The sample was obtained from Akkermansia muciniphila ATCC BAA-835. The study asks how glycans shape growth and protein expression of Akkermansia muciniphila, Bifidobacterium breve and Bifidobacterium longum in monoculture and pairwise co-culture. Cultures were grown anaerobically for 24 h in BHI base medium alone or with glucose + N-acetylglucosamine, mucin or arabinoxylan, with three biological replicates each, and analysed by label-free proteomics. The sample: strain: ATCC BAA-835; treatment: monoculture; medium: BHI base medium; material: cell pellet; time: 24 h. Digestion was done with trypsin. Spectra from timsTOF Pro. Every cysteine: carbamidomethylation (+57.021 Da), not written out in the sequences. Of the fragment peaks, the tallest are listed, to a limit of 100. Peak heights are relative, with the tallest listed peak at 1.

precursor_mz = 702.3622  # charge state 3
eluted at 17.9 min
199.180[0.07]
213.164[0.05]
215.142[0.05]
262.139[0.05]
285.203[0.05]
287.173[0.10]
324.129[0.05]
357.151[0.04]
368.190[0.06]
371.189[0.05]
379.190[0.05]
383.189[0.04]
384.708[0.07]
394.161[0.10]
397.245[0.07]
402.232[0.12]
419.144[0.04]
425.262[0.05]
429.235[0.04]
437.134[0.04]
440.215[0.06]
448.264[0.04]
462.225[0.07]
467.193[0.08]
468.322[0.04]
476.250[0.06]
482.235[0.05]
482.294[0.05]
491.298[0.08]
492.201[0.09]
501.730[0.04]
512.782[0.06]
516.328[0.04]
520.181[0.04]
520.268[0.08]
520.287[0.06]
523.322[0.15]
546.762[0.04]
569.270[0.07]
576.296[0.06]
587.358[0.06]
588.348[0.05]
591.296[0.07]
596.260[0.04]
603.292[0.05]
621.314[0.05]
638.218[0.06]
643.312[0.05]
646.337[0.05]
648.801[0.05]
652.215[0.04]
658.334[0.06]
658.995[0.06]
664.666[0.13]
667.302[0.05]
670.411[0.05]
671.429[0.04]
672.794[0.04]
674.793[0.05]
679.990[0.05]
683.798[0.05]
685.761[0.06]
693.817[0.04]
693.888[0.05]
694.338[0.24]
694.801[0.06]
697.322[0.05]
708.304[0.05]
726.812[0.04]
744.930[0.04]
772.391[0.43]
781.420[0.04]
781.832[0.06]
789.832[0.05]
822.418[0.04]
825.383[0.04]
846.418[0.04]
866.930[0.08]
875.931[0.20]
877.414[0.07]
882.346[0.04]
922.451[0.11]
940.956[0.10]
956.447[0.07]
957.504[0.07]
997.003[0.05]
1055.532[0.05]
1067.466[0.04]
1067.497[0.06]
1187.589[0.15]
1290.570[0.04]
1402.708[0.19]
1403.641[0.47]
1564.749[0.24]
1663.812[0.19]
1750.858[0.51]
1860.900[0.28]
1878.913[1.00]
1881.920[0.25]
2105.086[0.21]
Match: IIQSVSGEHVVNFTW[Trp->Kynurenin]AASR
Confidence in the match: 35%
Matched peaks: 956.447 = y8, 1055.532 = y9 +V, 646.337 = y11++ +HV, 1564.749 = y14 +SGE, 1663.812 = y15 +V, 1750.858 = y16 +S, 875.931 = y16++, 1878.913 = y17 +Q, 476.250 = b9++, 576.296 = y5-H2O, 825.383 = y7-NH3, 1402.708 = y12-H2O, 866.930 = y16-H2O++, 1860.900 = y17-H2O, 523.322 = b5-H2O, 199.180 = a2, 2105.086 = prec, 324.129 = int GEH